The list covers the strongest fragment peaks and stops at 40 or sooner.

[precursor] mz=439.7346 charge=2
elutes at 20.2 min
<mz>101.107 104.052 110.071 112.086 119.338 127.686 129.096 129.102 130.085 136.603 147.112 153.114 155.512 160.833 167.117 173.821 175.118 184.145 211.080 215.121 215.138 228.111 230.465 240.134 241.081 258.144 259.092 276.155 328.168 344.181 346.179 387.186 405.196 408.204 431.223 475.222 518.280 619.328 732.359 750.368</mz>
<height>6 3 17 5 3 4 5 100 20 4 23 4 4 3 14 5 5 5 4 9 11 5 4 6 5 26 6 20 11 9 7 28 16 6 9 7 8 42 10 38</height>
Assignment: KMTIEEK, 50% / KMTLEEK, 50%
Mass alone cannot separate the I and L versions.
Neutral mass: 877.455 Da
Labelled peaks for the leading candidate:
147.112 → y1 +K
276.155 → y2 +E
405.196 → y3 +E
518.280 → y4 +I
619.328 → y5 +T
750.368 → y6 +M
732.359 → b6
129.102 → y1-H2O
130.085 → y1-NH3
258.144 → y2-H2O
387.186 → y3-H2O
101.107 → a1
431.223 → precursor-NH3^2+
215.138 → int. TI
241.081 → int. EE-H2O
259.092 → int. EE
328.168 → int. MTI-H2O
344.181 → int. TIE
346.179 → int. MTI
475.222 → int. MTIE
104.052 → immonium M

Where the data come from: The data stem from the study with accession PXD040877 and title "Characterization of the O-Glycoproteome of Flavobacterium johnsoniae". Derived from Flavobacterium johnsoniae UW101. Recorded for this sample: strain: UW101; extract: SDS-PAGE gel bands, trypsin digest. The digestion used trypsin. Measured on Orbitrap Fusion Lumos.